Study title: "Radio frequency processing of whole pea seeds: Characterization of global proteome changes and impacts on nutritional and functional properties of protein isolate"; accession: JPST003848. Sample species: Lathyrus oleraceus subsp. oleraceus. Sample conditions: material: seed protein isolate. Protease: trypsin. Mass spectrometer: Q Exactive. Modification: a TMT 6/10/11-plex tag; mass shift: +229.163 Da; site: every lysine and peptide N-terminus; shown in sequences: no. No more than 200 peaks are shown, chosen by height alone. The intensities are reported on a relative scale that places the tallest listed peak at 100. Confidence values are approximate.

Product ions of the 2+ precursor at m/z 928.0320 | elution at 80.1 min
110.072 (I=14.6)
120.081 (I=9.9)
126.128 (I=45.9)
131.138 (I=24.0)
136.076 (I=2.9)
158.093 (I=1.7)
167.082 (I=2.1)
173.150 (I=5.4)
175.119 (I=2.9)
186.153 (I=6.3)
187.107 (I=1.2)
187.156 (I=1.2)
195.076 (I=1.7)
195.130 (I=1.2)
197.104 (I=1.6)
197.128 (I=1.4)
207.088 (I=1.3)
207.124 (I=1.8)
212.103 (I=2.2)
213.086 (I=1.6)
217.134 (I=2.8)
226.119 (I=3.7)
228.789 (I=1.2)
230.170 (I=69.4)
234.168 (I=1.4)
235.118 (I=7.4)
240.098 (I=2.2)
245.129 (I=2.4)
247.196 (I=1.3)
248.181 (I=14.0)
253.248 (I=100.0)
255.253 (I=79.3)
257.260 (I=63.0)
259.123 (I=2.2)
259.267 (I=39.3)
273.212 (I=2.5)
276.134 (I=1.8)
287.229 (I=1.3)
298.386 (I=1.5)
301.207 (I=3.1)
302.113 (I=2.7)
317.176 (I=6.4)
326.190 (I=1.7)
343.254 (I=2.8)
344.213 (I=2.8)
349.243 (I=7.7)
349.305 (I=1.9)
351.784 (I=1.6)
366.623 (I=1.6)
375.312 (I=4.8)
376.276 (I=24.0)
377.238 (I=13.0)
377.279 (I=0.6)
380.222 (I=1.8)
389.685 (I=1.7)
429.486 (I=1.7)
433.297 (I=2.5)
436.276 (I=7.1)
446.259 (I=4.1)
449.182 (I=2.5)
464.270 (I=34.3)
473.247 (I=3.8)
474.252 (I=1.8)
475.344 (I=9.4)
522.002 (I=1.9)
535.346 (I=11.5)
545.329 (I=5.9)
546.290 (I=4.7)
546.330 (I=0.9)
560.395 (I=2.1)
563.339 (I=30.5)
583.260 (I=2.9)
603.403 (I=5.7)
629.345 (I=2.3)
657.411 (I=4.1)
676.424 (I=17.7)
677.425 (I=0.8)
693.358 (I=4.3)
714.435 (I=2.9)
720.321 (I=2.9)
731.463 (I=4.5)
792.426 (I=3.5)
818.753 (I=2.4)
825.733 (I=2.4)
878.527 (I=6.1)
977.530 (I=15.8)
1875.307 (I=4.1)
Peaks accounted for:
m/z 120.08: Imm-F
m/z 126.13: tag reporter
m/z 131.14: tag reporter
m/z 230.17: tag ion
m/z 349.24: a1
m/z 376.28: y1
m/z 377.24: b1
m/z 377.28: y1 13C
m/z 436.28: a2
m/z 446.26: b2-18
m/z 449.18: int. WDF
m/z 464.27: b2
m/z 475.34: y2
m/z 535.35: a3
m/z 545.33: b3-18
m/z 546.33: b3-18 13C
m/z 563.34: b3
m/z 603.40: y3
m/z 676.42: b4
m/z 677.43: b4 13C
m/z 714.44: y4-17
m/z 731.46: y4
m/z 878.53: y5
m/z 977.53: b6
Rank 1: FSVIWDFQQVK
Assignment confidence: 0.99
PTMs: only the fixed ones | Chemical formula: C84[13C]8H137N17[15N]2O21 | Monoisotopic mass: 1854.0446 Da | Share of listed intensity explained: 44% | Protein match: Protein cypro4 (KIW84_073193, A0A9D4VMZ6) | Location: 548-558 | Precursor neutral mass: 1854.049 Da